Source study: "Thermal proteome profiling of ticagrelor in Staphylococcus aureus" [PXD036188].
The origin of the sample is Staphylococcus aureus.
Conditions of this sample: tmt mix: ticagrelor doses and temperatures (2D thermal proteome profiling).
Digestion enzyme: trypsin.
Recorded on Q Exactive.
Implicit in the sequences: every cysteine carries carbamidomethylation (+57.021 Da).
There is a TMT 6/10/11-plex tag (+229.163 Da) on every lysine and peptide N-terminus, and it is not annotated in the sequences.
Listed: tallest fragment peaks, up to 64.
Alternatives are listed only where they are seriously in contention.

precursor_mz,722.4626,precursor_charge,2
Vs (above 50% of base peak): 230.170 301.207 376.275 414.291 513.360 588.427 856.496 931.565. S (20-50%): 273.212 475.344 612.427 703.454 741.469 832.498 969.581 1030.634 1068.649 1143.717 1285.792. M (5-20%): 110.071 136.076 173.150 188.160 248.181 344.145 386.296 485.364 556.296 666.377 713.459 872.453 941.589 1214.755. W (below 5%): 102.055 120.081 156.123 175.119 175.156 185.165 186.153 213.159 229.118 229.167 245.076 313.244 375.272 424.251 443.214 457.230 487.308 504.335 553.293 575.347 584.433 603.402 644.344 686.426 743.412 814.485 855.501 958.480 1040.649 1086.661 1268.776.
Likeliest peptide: ALVVEDIVK
Reliability: firm, 99%
Other contenders: -
Chemical formula: C61[13C]8H120N12[15N]2O18; Calculated mass: 1442.9114 Da; Precursor error: -0.5 ppm; Share of listed intensity explained: 87%; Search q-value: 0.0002; Observed mass: 1442.911 Da; Residues the ladder does not order: none
Fragment ions: 230.170 [tag ion], 414.291 [b2], 856.496 [b6], 513.360 [b3], 376.275 [y1], 301.207 [b1], 588.427 [y3], 931.565 [y6], 612.427 [b4], 475.344 [y2], 832.498 [y5], 969.581 [b7], 1030.634 [y7], 703.454 [y4], 273.212 [a1], 1143.717 [y8], 1068.649 [b8], 741.469 [b5], 386.296 [a2], 485.364 [a3], 713.459 [prec-18(2+)], 344.145 [int VED], 941.589 [a7], 102.055 [immonium E], 814.485 [y5-18], 457.230 [int VEDI], 584.433 [a4], 229.118 [int VE], 213.159 [int LV], 443.214 [int VVED], 185.165 [int LV-28], 1040.649 [a8], 686.426 [y4-17], 245.076 [int ED]